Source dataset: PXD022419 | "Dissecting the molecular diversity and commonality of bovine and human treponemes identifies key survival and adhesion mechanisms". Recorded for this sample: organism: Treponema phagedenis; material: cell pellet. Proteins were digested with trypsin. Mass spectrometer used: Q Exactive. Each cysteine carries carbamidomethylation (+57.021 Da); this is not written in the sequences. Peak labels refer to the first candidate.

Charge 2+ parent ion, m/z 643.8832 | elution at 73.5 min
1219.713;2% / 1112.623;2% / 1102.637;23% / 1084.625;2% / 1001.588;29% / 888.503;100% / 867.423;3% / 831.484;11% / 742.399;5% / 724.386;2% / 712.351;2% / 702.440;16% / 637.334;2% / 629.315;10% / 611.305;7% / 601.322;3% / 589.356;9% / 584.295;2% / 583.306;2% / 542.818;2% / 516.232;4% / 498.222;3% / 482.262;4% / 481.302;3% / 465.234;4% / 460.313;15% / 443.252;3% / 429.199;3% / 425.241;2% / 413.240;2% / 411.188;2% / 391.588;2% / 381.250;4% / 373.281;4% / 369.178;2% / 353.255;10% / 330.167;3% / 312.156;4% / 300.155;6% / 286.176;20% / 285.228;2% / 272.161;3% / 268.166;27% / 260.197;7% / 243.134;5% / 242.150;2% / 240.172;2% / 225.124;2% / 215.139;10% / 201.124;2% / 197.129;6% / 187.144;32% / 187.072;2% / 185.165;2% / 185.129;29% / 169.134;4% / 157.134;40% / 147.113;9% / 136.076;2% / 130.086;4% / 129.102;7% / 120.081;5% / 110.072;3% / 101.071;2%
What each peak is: y1 +K 147.113, y2 +I 260.197, y3 +L 373.281, y4 +S 460.313, y5 +E 589.356, y6 +L 702.440, y7 +E 831.484, y8 +G 888.503, y9 +L 1001.588, y10 +T 1102.637, b2 +AL 185.129, b3 +T 286.176, y1-H2O 129.102, y1-NH3 130.086, y10-H2O 1084.625, y10-H2O(2+) 542.818, b3-H2O 268.166, b4-H2O 381.250, a2 157.134, internal GE 187.072, internal LT-CO 187.144, internal LT-H2O 197.129, internal SL 201.124, internal LT 215.139, internal EL-H2O 225.124, internal EL 243.134, internal TLG 272.161, internal LGE 300.155, internal LES-H2O 312.156, internal LES 330.167, internal LGEL 413.240, internal GELE 429.199, internal LESL 443.252
Assignment: ALTLGELESLIK
How sure: very high
Modified residues: none
Elemental formula: C58H103N13O19
Monoisotopic mass: 1285.7493 Da
Error: +2.0 ppm
Cleavages seen: 10 of 11
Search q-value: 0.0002
Precursor neutral mass: 1285.752 Da